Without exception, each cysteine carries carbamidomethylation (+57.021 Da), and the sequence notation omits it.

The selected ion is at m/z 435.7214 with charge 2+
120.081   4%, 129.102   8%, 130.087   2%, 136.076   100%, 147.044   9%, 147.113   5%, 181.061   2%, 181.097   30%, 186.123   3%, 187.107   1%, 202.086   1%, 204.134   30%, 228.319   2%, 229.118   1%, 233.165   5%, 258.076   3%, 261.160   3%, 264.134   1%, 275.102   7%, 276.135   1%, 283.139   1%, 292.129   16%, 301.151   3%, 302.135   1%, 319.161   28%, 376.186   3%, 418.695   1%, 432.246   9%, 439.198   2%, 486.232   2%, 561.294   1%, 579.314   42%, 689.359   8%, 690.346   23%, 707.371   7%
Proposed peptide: YQFIDGK (almost certain, 99%)
Error: -0.1 ppm
Share of listed intensity explained: 86%
Cleavages seen: 6 of 6
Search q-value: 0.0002
From protein: Transferrin binding protein-like solute binding protein (NCTC10529_01231, A0AAX2J3T2)
Protein positions: 300-306
Protein's organism: Kingella kingae
Measured neutral mass: 869.428 Da
Peaks accounted for: 120.081 is imm(F) | 129.102 is y1-H2O | 130.087 is y1-NH3 | 136.076 is imm(Y) | 147.113 is y1 | 186.123 is y2-H2O | 187.107 is y2-NH3 | 204.134 is y2 | 229.118 is int ID | 233.165 is int FI-CO | 261.160 is int FI | 264.134 is a2 | 275.102 is b2-NH3 | 276.135 is int QF | 292.129 is b2 | 301.151 is y3-H2O | 302.135 is y3-NH3 | 319.161 is y3 | 376.186 is int FID | 432.246 is y4 | 439.198 is b3 | 579.314 is y5 | 689.359 is y6-H2O | 690.346 is y6-NH3 | 707.371 is y6

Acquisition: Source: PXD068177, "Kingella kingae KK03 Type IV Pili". In terms of species, the sample is from Kingella kingae PYKK081. Sample details: strain: KK03; genotype: wild type; material: purified type IV pili; medium: chocolate agar. Proteins were cut into peptides with trypsin. The measurements were made on Orbitrap Exploris 480.